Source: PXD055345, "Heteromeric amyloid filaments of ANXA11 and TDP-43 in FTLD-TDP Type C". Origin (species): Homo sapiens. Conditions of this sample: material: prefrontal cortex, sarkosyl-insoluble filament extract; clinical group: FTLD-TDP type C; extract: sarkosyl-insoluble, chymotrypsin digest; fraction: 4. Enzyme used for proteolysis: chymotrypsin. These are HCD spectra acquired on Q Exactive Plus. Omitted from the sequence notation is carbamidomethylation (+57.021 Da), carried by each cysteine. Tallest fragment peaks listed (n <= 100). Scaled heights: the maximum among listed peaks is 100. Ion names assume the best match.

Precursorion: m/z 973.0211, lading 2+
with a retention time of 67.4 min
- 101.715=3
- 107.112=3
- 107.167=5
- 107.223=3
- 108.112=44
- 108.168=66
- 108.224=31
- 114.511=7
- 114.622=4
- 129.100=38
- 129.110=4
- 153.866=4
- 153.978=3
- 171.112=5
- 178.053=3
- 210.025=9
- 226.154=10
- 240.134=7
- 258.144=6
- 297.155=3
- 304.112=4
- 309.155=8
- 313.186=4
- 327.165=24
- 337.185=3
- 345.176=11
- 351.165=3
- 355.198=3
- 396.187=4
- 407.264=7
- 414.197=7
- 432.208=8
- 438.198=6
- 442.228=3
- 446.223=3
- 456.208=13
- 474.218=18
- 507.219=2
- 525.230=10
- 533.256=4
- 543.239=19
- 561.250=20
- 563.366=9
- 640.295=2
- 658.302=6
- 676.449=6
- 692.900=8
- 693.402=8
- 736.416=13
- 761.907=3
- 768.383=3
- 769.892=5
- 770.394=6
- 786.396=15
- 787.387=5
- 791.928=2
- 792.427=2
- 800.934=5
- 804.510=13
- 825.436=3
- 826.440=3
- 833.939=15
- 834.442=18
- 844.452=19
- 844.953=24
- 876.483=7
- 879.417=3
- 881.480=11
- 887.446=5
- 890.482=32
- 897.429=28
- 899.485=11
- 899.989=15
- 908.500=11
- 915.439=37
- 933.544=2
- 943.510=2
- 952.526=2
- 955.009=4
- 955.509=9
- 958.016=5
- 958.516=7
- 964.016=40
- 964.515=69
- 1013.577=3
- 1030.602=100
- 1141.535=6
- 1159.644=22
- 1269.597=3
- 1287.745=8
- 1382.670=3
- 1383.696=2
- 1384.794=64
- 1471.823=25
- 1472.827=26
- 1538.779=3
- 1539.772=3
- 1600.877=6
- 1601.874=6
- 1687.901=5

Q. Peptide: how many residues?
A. Its length is 16 residues.

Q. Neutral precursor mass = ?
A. (m/z − 1.00728) × 2 = 1944.028 Da.

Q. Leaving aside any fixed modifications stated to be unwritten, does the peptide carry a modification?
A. Yes, it carries acetylation on the N-terminus.

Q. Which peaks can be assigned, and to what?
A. y3 +KLF 407.264, y4 +R 563.366, y5 +L 676.449, y6 +Q 804.510, y7 +E 933.544, y8 +P 1030.602, y9 +E 1159.644, y10 +K 1287.745, y11 +P 1384.794, y11^2 692.900, y12 +S 1471.823, y12^2 736.416, y13 +E 1600.877, y13^2 800.934, y14 +S 1687.901, y14^2 844.452, y15^2 +K 908.500, b2 +[Acetyl]-SK 258.144, b3 +S 345.176, b4 +E 474.218, b5 +S 561.250, b6 +P 658.302, b7 +K 786.396, b8 +E 915.439, b10 +PE 1141.535, b11 +Q 1269.597, b12 +L 1382.670, b13 +R 1538.779, b13^2 769.892, b14^2 +K 833.939, b15^2 +L 890.482, y8-NH3 1013.577, y13-H2O^2 791.928, y13-NH3^2 792.427, y15-NH3^2 899.989, b2-H2O 240.134, b3-H2O 327.165, b4-H2O 456.208, b5-H2O 543.239, b6-H2O 640.295, b7-H2O 768.383, b8-H2O 897.429, b15-H2O^2 881.480, a4 446.223, a5 533.256, a8 887.446, precursor-H2O^2 964.016, precursor-NH3^2 964.515, internal PK 226.154, internal SES 304.112, internal SPK 313.186, internal PKE-H2O 337.185, internal PKE 355.198, internal KSES 432.208, internal ESPK 442.228, y11^2+i 693.402, b13^2+i 770.394, b14^2+i 834.442, y14^2+i 844.953, y12+i 1472.827, b13+i 1539.772, y13+i 1601.874

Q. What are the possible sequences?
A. [Acetyl]-SKSESPKEPEQLRKLF
Estimated probability: 99%

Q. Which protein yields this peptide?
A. Heterogeneous nuclear ribonucleoprotein A1 (HNRNPA1, P09651), residues 2 to 17 (other genes whose proteins hold it: 1).

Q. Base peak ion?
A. The ion y8 gives the peak at m/z 1030.602; it corresponds to the last 8 residues (PEQLRKLF), charge 1+.